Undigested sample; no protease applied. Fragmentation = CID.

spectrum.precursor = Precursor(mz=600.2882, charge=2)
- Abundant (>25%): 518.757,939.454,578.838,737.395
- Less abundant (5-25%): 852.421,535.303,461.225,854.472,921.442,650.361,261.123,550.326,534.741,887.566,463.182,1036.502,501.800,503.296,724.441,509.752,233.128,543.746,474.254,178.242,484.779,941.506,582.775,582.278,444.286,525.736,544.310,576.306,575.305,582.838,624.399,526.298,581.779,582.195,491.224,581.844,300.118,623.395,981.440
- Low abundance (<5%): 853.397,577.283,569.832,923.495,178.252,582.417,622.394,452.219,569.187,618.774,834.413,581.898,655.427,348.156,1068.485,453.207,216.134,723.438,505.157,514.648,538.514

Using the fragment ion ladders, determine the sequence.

Precursor m/z 600.2882 at 2+ works out to 1198.562 Da neutral mass.

y ions in order from the C-terminus, measured from water plus a proton (19.018):
y? 503.296: +484.278 = a gap that this step does not resolve
y? 650.361: +147.065 = F
y? 737.395: +87.034 = S
y? 852.421: +115.026 = D
y? 939.454: +87.033 = S
y? 1036.502: +97.048 = P
Last y ion to MH+: 163.07 = Y

b series, read from the N-terminus, beginning at a proton (1.007):
b2 261.123: +260.116 = a mass that would fit L/I + M(+15.99), or P + Y
b3 348.156: +87.033 = S
b4 463.182: +115.026 = D
b? 981.440: +518.258 = a gap that this step does not resolve
b? 1068.485: +87.045 = S
Taking water and the last b ion from MH+ leaves 113.07 = L/I

From b 981.440, y 503.296 and the neutral mass: 284.16 = a mass that would fit Q + R

Partial sequence: YPSDSF[gap 284.16]SL. L stands for leucine or isoleucine, which have the same mass.

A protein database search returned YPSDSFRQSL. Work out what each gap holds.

RQ weighs 284.160, for the gap of 284.16.
Total: 1198.562 Da calculated, 1198.562 Da from the precursor.

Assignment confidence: 0.99
Matched peaks:
a2: 233.128
b2: 261.123
internal PSD: 300.118
b3: 348.156
y8-H2O++: 461.225
b4: 463.182
b8++: 491.224
y4: 503.296
y9-H2O++: 509.752
y9++: 518.757
b9-H2O++: 525.736
b9++: 534.741
y5: 650.361
y6: 737.395
y7-H2O: 834.413
y7: 852.421
y8-H2O: 921.442
y8: 939.454
b8: 981.440
y9: 1036.502
b9: 1068.485